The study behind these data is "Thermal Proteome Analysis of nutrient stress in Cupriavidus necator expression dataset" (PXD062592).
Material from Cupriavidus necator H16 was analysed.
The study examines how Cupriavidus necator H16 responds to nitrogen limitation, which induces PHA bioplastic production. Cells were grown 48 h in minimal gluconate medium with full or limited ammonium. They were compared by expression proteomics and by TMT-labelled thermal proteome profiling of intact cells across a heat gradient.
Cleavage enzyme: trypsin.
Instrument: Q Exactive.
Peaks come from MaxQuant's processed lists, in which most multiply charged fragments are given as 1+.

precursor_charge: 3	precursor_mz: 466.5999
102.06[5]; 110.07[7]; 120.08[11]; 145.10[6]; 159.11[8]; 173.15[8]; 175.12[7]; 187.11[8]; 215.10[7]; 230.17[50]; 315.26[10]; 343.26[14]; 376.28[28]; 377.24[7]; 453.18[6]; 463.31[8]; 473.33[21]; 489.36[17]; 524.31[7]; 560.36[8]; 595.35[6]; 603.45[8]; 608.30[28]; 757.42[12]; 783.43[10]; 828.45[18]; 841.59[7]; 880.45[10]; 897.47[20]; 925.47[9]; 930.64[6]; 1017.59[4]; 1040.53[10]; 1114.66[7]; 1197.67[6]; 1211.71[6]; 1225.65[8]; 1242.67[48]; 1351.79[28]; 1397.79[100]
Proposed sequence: [+229.1629]-FFAENPSK[+229.1629] (fairly confident, 90%)
Modifications: a TMT 6/10/11-plex tag on the N-terminus and a TMT 6/10/11-plex tag on K8 | Share of listed intensity explained: 39% | Cleavages seen: 6 of 7 | From protein: Fructose-1,6-bisphosphate aldolase (fba, Q0KE54) | Residues: 291-298 | Residues the ladder does not order: E4-N5
Annotation:
- prec, 1397.79
- cleaved tag, 230.17
- y1, 376.28
- imm F, 120.08
- y2, 463.31
- y3, 560.36
- b1, 377.24
- b2, 524.31
- b3, 595.35
- imm E, 102.06